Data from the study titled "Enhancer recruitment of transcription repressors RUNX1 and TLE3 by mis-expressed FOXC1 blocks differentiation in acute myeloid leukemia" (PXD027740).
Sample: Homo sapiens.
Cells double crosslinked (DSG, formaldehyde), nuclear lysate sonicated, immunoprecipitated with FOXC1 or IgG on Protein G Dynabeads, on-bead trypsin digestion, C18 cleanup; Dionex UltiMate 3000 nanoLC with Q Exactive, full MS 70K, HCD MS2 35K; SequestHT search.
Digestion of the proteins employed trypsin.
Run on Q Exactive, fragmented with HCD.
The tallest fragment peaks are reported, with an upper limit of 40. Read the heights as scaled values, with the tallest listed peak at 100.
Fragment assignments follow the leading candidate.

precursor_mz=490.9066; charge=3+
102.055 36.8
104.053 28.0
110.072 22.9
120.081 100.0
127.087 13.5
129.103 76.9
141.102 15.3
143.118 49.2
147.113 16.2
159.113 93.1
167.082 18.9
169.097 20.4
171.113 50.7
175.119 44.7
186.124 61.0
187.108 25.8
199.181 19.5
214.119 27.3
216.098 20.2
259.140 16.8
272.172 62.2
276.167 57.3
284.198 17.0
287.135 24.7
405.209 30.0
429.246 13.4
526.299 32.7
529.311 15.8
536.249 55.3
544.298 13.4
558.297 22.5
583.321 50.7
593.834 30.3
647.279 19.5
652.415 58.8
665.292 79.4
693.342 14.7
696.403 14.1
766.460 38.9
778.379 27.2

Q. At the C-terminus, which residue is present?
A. Arginine, written R.

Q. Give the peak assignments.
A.
imm. E 102.055
imm. M 104.053
imm. F 120.081
y1 175.119
y2-NH3 259.140
y2 276.167
int SQA 287.135
y3 405.209
y4 536.249
y5-H2O 647.279
y5 665.292
b6 693.342
y6 778.379

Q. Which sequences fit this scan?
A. MKSQAFIEMETR (confident, 99%)

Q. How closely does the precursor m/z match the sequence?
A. Since the calculated m/z is 490.9075, the error works out to -1.8 ppm.